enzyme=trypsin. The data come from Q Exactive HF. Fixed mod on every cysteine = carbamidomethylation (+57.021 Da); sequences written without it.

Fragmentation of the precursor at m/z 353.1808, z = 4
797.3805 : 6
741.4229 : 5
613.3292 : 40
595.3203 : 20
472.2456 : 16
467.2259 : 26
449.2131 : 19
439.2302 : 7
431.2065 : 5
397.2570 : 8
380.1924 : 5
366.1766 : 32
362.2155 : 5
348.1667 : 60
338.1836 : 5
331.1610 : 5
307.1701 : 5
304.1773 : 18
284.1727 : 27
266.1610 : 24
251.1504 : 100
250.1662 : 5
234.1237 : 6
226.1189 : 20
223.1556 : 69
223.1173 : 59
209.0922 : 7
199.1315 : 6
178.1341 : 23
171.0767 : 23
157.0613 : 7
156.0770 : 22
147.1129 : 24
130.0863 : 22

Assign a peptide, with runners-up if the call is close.
1) HLDTSDKSELHK 99%

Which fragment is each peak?
130.0863: y1-NH3, 147.1129: y1, 199.1315: y3++, 223.1556: a2, 251.1504: b2, 266.1610: y2-H2O, 284.1727: y2, 307.1701: y5++, 331.1610: internal-SDK, 338.1836: a3, 348.1667: b3-H2O, 362.2155: y6-H2O++, 366.1766: b3, 380.1924: internal-ELH, 397.2570: y3, 439.2302: a4, 449.2131: b4-H2O, 467.2259: b4, 472.2456: y8++, 595.3203: y5-H2O, 613.3292: y5, 741.4229: y6, 797.3805: b7

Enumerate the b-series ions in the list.
b2, b3, b4 and b7.

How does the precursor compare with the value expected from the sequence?
The m/z calculates to 353.1809, so the error is -0.4 ppm.

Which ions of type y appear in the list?
y1, y2, y3, y5, y6 and y8.

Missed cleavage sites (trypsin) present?
The missed-cleavage count is 1, with no cut after K7.